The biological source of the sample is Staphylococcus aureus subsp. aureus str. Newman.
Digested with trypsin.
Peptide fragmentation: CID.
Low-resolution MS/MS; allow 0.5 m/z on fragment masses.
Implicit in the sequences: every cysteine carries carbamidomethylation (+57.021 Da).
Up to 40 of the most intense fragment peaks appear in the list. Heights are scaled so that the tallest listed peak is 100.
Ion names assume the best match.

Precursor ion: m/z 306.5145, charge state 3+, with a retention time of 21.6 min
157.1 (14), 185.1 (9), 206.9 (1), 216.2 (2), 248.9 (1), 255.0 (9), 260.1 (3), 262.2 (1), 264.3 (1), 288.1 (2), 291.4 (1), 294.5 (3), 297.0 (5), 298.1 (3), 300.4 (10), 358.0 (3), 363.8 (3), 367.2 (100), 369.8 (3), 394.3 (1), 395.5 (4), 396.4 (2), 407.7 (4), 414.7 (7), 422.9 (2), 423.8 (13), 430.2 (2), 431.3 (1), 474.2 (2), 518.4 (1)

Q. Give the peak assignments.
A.
260.1 → y2
367.2 → y6++
423.8 → y7++
185.1 → b2
157.1 → a2

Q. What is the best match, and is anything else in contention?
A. ALSKEEIK
P(correct): 90%

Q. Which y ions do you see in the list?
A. y2, y6 and y7.